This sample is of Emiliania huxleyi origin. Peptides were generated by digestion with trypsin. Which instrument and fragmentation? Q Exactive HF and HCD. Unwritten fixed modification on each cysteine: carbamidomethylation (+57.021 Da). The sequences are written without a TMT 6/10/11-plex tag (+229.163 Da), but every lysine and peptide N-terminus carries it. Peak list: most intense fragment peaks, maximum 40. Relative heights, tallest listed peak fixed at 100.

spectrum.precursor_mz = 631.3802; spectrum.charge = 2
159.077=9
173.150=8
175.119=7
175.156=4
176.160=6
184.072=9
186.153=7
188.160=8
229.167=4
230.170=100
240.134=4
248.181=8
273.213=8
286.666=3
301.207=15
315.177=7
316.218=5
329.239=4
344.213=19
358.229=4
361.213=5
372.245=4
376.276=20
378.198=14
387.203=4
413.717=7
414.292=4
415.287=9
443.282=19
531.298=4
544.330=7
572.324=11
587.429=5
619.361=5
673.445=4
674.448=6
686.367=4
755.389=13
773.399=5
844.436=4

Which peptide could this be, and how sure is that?
NVTVNEK - highly likely, 95%

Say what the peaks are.
y1 at 376.276; y3 at 619.361; b1 at 344.213; b2 at 443.282; b3 at 544.330; a1 at 316.218; a2 at 415.287; tag ion at 230.170

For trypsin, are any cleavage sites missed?
None present.

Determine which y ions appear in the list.
y1 and y3.

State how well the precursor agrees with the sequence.
From the calculated m/z, 631.3794, an error of +1.2 ppm follows.